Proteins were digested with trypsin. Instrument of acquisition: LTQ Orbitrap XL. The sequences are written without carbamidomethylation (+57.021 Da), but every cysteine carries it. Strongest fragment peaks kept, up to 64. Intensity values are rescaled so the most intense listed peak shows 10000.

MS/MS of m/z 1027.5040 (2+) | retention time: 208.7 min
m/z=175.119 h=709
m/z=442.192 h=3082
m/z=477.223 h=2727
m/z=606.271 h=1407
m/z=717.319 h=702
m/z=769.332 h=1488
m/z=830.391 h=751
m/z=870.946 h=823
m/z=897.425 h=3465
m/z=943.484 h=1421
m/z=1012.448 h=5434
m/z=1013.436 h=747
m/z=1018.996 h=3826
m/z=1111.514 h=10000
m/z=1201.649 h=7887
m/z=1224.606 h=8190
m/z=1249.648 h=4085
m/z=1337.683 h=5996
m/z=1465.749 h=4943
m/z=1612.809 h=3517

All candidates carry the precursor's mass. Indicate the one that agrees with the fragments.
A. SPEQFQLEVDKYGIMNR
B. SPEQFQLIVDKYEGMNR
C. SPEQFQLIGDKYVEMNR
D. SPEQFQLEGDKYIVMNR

Answer B: SPEQFQLIVDKYEGMNR.

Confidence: secure, 99%
Peaks accounted for: 175.119 y1; 442.192 b4; 477.223 y4; 606.271 y5; 717.319 b6; 769.332 y6; 830.391 b7; 870.946 y14(2+); 897.425 y7; 943.484 b8; 1012.448 y8; 1018.996 p-NH3(2+); 1111.514 y9; 1224.606 y10; 1337.683 y11; 1465.749 y12; 1612.809 y13